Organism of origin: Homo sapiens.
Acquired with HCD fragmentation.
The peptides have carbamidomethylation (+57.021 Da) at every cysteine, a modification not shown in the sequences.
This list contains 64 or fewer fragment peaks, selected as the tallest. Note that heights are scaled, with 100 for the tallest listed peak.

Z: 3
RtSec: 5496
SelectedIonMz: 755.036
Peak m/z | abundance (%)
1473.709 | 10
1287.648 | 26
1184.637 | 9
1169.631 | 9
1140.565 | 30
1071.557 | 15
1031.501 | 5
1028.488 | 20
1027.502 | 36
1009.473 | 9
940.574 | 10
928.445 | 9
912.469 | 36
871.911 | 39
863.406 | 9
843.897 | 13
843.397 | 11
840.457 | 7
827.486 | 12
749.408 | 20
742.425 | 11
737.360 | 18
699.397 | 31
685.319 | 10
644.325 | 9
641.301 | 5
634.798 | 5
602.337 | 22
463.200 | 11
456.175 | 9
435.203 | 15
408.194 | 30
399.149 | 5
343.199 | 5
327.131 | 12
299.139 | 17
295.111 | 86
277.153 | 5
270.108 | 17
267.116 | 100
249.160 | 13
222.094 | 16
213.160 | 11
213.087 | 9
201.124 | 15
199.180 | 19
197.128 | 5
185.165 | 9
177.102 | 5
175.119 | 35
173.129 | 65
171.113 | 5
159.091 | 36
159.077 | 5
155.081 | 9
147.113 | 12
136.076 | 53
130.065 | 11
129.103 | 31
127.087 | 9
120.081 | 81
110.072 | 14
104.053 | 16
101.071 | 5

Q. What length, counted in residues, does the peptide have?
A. It contains 19 residues.

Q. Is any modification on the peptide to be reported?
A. No modifications to list.

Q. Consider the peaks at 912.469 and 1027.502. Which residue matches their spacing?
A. The gap comes to 115.033. The residue that fits is aspartate (D), residue mass 115.027.

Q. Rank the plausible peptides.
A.
1. MYLIGPDGEFLDYFGQNKR (very strong)

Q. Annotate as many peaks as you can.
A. y1 = 175.119 | y5 = 602.337 | y6 = 749.408 | y7 = 912.469 | y8 = 1027.502 | y10 = 1287.648 | y10^2 = 644.325 | y12 = 1473.709 | y12^2 = 737.360 | y14^2 = 843.397 | y15^2 = 871.911 | y16^2 = 928.445 | b2 = 295.111 | b3 = 408.194 | y15-NH3^2 = 863.406 | a2 = 267.116 | internal-GP-CO = 127.087 | internal-GP = 155.081 | internal-IG = 171.113 | internal-PD = 213.087 | internal-YL-CO = 249.160 | internal-GPD = 270.108 | internal-YL = 277.153 | internal-GPDG = 327.131 | internal-PDGE = 399.149 | Imm-Q = 101.071 | Imm-M = 104.053 | Imm-F = 120.081 | Imm-Y = 136.076 | y14^2+i = 843.897

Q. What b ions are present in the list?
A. b2 and b3.

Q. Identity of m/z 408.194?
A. What appears at m/z 408.194 is b3, namely the first 3 residues (MYL), charge 1+.